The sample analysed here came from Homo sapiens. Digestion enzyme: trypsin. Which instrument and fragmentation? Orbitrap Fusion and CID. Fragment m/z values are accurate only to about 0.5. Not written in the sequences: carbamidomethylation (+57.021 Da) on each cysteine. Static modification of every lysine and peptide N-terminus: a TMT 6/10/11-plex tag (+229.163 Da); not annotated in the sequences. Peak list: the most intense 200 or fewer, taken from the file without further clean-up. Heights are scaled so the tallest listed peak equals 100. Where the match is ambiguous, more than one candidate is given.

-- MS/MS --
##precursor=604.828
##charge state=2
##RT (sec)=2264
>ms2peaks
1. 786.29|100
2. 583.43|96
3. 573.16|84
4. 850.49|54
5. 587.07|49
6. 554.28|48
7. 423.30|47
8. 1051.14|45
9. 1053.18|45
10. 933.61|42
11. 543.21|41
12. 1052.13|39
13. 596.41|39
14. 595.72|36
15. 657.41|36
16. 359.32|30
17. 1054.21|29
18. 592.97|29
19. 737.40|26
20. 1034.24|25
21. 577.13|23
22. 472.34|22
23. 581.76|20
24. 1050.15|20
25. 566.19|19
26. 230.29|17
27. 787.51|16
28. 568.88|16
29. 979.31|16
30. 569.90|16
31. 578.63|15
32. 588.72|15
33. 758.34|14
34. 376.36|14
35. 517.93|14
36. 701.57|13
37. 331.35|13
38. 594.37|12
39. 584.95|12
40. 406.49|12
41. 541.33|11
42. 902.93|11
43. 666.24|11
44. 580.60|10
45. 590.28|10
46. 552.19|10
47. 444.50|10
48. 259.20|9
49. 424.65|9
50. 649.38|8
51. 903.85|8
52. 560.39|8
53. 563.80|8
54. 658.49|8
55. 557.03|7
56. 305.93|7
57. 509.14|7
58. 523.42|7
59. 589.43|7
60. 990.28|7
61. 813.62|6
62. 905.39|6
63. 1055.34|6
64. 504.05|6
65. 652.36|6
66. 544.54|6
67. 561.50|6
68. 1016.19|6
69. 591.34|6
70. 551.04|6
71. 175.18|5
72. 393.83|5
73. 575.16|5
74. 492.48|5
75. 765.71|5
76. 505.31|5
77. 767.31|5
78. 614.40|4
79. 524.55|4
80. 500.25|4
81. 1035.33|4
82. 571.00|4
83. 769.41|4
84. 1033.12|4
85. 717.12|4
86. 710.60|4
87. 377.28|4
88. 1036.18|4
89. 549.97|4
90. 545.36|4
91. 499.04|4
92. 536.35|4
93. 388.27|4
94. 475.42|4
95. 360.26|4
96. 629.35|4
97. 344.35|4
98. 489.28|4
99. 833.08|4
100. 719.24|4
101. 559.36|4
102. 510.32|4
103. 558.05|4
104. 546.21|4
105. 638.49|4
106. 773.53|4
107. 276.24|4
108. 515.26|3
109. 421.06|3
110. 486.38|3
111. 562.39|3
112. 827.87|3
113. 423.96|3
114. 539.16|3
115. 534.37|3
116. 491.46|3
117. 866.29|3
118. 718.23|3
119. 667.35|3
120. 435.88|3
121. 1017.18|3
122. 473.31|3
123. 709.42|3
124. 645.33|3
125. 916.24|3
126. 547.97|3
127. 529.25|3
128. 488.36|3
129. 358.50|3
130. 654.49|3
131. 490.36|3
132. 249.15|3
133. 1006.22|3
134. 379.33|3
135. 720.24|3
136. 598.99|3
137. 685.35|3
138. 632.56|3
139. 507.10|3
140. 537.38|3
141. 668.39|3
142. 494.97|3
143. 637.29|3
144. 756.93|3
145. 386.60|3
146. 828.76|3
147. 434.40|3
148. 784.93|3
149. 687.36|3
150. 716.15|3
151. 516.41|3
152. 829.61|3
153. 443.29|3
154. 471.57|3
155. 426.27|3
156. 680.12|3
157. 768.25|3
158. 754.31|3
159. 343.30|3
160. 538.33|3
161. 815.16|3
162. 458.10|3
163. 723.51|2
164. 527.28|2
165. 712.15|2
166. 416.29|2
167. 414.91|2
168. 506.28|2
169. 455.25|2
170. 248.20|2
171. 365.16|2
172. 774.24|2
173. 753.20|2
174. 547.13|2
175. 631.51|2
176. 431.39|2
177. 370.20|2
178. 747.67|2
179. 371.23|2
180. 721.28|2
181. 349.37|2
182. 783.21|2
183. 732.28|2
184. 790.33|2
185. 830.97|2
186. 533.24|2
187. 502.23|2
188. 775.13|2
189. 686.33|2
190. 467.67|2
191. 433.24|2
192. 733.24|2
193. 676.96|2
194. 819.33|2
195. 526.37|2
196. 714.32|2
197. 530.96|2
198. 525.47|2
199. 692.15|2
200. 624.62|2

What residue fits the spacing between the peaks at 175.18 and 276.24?
Gap: 101.06 | Match: threonine (T) | Residue mass: 101.05

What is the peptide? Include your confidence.
ELANEFTR
Probability: 99%

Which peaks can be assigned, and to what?
- 850.49: y7
- 423.30: y3
- 933.61: b6
- 595.72: precursor-18^2+
- 657.41: b4
- 359.32: b1
- 737.40: y6
- 472.34: b2
- 331.35: a1
- 666.24: y5
- 552.19: y4
- 259.20: y2-17
- 649.38: y5-17
- 658.49: b4 13C
- 175.18: y1
- 769.41: b5-17
- 360.26: b1 13C
- 276.24: y2
- 667.35: y5 13C
- 473.31: b2 13C

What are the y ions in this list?
y1, y2, y3, y4, y5, y6 and y7.

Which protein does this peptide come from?
Receptor tyrosine-protein kinase erbB-3 (ERBB3, P21860), residues 960 to 967.